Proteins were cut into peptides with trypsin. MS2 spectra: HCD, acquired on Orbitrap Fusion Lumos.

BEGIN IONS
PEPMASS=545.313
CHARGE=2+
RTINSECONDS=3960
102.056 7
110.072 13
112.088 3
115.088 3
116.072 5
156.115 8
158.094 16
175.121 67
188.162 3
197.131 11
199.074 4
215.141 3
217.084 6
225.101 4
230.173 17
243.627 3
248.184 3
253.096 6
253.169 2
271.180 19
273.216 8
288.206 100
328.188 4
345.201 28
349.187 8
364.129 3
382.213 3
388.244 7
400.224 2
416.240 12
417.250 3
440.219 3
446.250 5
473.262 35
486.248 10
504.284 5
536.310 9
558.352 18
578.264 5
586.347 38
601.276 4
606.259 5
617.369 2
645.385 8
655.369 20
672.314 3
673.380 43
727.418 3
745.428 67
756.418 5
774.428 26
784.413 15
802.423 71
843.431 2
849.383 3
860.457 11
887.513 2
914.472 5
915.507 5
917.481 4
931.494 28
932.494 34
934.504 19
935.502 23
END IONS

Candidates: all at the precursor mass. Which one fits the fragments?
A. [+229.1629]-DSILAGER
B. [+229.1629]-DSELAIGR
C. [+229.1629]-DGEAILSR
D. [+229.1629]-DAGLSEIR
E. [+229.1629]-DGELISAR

Answer: D
b and y ions matched in the spectrum: 4 for A, 4 for B, 4 for C, 13 for D and 4 for E.

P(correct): 99%
Labelled peaks:
Imm-E	102.06
Imm-R-NH3	112.09
y1-NH3	158.09
y1	175.12
int. SE-H2O	199.07
int. SE	217.08
tag ion	230.17
y2-NH3	271.18
y2	288.21
b1	345.20
a2	388.24
y3-NH3	400.22
b2	416.24
y3	417.25
b3	473.26
y4	504.28
parent-H2O^2	536.31
a4	558.35
b4	586.35
y5	617.37
a5	645.39
b5-H2O	655.37
b5	673.38
y7-H2O	727.42
y7	745.43
a6	774.43
b6-H2O	784.41
b6	802.42
a7	887.51
b7	915.51